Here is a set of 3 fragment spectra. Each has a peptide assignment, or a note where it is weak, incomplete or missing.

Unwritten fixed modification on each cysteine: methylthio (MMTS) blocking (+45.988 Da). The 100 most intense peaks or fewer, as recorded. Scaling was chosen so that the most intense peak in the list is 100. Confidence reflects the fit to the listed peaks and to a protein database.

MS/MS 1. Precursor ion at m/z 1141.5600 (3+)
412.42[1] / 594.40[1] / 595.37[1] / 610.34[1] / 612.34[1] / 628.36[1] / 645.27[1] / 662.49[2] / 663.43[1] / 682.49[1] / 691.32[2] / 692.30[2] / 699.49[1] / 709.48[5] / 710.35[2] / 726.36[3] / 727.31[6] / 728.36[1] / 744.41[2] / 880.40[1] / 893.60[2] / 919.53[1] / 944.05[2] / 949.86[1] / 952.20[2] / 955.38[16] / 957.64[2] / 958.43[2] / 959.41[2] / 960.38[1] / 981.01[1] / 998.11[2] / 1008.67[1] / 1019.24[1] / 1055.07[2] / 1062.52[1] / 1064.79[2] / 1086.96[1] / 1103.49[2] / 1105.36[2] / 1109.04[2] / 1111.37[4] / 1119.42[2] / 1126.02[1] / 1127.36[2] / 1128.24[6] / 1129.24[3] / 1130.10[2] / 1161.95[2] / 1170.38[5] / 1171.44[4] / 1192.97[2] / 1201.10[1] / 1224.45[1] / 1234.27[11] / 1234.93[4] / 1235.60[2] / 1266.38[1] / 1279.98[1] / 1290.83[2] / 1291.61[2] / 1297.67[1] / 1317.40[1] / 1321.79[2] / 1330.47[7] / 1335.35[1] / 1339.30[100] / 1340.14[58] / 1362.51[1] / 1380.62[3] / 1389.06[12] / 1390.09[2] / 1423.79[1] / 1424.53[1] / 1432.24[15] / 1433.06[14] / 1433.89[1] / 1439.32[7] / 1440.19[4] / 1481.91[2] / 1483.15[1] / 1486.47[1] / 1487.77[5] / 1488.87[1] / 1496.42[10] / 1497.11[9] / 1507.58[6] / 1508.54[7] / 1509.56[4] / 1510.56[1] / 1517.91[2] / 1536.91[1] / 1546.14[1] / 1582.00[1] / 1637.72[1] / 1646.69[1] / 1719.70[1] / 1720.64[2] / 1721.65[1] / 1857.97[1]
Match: DNTVNTVPLPDFGGHHPDPNLTYAADLVTAMK as its M+2 isotope (0.85); or DNTVNTVPLPDFGGHHPDPN[Deamidated]LTYAADLVTAMK as its M+1 isotope (0.15)
PTMs: none
Chemical formula: C151H230N40O49S
Monoisotopic mass: 3419.6456 Da
Backbone bonds with an ion: 9 of 31
Protein: phosphoglucomutase (alpha-D-glucose-1,6-bisphosphate-dependent) (BEMITA_LOCUS8689, A0A7S5HG09)
Protein positions: 245-276
Residues the ladder does not order: D1-V4, P8-L9, P10-D11, F12-D18, P19-T22, Y23-D26, L27-K32
Annotated peaks for the first candidate: y6+ (662.49), y6+ isotope (663.43), b7-H2O+ (726.36), b7-NH3+ (727.31), b7-NH3+ isotope (728.36), b18++ (957.64), y21++ (1128.24), b22++ (1170.38), y23++ (1234.27), y25++ (1339.30), y26++ (1389.06), y27++ (1439.32), y28++ (1496.42), y14+ (1507.58), y14+ isotope (1508.54)

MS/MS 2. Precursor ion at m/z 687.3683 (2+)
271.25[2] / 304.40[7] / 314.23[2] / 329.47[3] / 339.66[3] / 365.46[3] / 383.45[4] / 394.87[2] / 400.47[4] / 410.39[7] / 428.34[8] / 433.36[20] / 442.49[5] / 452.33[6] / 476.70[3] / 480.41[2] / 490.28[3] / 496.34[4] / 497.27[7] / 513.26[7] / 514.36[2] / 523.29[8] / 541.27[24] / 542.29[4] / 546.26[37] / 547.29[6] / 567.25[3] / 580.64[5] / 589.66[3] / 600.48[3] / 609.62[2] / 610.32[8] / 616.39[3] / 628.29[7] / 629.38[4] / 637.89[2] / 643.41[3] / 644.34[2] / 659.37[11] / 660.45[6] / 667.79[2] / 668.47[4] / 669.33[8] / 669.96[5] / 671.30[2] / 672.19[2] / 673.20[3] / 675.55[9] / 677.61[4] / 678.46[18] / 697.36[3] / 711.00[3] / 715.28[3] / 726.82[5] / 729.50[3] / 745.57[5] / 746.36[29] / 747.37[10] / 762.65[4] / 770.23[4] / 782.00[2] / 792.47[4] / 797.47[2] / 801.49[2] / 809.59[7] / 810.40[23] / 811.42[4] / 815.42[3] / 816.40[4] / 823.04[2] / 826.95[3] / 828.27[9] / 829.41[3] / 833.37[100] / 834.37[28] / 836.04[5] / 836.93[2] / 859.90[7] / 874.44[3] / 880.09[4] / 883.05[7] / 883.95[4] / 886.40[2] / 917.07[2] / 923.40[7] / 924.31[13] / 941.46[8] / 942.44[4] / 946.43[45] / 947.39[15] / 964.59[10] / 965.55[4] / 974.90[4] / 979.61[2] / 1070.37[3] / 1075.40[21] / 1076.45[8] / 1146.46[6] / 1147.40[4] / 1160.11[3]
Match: RAAEISSILEER (0.99)
PTMs: none
Chemical formula: C57H100N18O21
Monoisotopic mass: 1372.7310 Da
Backbone bonds with an ion: 7 of 11
Protein: ATP synthase subunit alpha (BEMITA_LOCUS592, A0A9N9ZZH8)
Protein positions: 45-56
Residues the ladder does not order: R1-A3, E10-R12
Annotated peaks: b4+ (428.34), y3+ (433.36), a5+ (513.26), b5-H2O+ (523.29), b5+ (541.27), b5+ isotope (542.29), y4+ (546.26), y4+ isotope (547.29), b6-H2O+ (610.32), b6+ (628.29), y5+ (659.37), y5+ isotope (660.45), parent-H2O++ (678.46), b7-H2O+ (697.36), b7+ (715.28), y6+ (746.36), y6+ isotope (747.37), b8-H2O+ (810.40), y7-H2O+ (815.42), y7-NH3+ (816.40), b8+ (828.27), b8+ isotope (829.41), y7+ (833.37), y7+ isotope (834.37), b9+ (941.46), b9+ isotope (942.44), y8+ (946.43), y8+ isotope (947.39), y9+ (1075.40), y9+ isotope (1076.45)

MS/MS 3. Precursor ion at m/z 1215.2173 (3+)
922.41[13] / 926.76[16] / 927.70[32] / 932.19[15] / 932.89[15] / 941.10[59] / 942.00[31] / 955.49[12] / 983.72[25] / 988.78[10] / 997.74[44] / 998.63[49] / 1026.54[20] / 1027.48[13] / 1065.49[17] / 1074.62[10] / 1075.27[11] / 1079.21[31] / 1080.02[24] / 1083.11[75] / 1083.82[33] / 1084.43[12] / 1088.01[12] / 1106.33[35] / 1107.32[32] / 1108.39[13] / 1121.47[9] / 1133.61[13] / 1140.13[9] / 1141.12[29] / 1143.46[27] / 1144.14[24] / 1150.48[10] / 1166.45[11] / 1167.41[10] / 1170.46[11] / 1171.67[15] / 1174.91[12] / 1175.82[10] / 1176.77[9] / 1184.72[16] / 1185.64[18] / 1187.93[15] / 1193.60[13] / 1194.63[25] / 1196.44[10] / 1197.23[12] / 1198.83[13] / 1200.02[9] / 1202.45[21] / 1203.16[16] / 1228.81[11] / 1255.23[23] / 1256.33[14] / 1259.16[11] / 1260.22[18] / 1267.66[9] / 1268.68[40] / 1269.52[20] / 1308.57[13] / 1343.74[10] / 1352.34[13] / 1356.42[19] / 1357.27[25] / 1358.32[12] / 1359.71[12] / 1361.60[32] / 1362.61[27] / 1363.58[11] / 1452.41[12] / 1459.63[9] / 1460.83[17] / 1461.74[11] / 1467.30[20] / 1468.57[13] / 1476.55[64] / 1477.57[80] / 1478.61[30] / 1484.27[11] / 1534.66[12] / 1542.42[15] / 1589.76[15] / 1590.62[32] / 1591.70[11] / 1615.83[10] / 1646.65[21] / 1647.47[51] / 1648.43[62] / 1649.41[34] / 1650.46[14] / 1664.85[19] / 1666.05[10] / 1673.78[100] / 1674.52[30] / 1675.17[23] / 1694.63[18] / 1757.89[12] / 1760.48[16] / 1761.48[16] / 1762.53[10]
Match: RPYGVGLLVAGYDDLGPHIYQ[Deamidated]TCPSSNYFDCK as its M+2 isotope (0.45); or RPYGVGLLVAGYDDLGPHIYQTCPSSNYFDCK as its M+3 isotope (0.20); or RPYGVGLLVAGYDDLGPHIYQTCPSSN[Deamidated]YFDCK as its M+2 isotope (0.20)
Protein: Proteasome subunit alpha type (BEMITA_LOCUS12030, A0A9P0F5X3)
Protein positions: 126-157
Annotated peaks for the first candidate: b18++ (941.10), b9+ (955.49), b19++ (997.74), y16++ (998.63), b10+ (1026.54), b10+ isotope (1027.48), b11-H2O+ (1065.49), b20++ (1079.21), y18++ (1083.11), y9+ (1106.33), y19++ (1141.12), b21++ (1143.46), y10+ (1255.23), y10+ isotope (1256.33), b23++ (1268.68), y11+ (1356.42), b13+ (1361.60), b13+ isotope (1362.61), b14-NH3+ (1459.63), b14+ (1476.55), b15+ (1589.76), y13+ (1648.43), y13+ isotope (1649.41), b30++ (1673.78), y30++ (1694.63)

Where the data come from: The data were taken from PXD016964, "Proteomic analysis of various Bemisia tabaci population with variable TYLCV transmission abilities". Source organism: Bemisia tabaci. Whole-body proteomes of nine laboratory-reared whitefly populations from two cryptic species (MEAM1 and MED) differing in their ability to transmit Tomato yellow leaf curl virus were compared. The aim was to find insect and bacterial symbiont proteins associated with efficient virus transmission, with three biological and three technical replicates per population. Sample conditions: material: whole adult insects; medium: cotton seedlings. The peptides result from digestion with trypsin. Mass spectrometer used: LTQ Orbitrap Velos. Fragment m/z values are accurate only to about 0.5.